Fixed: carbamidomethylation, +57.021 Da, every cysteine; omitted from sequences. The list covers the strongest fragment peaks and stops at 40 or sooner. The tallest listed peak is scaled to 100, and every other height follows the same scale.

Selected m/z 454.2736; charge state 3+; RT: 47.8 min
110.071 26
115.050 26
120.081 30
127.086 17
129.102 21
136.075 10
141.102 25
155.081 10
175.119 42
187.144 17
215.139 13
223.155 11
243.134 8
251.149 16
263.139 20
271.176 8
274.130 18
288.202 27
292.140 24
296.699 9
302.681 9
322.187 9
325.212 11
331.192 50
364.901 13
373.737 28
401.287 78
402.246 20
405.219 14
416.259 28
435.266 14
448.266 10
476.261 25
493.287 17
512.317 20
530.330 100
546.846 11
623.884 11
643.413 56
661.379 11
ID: GPHLAK(gg)LELIR (high)
Chemical formula: C61H105N19O16; Monoisotopic mass: 1359.7987 Da; Precursor mass error: +0.2 ppm; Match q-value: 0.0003; Source protein: N-alpha-acetyltransferase 25, NatB auxiliary subunit (Naa25, Q8BWZ3)
Annotation: {"imm H": 110.071, "a2+": 127.086, "b2+": 155.081, "y1+": 175.119, "internal LE-CO": 215.139, "internal HL-CO": 223.155, "internal LE": 243.134, "internal HL": 251.149, "y2-NH3+": 271.176, "b3-H2O+": 274.130, "y2+": 288.202, "b3+": 292.140, "internal HLA": 322.187, "y3+": 401.287, "y10+++": 435.266, "p-H2O+++": 448.266, "b5+": 476.261, "y4-H2O+": 512.317, "y4+": 530.330, "y5+": 643.413, "internal PHLAK(gg)": 661.379}

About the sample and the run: The sample material stems from Mus musculus. The sample: material: macrophages; treatment: lipopolysaccharide; extract: K-ε-GG ubiquitin remnant peptide enrichment. The proteins had been digested by trypsin. Mass spectrometer Q Exactive, fragmentation HCD.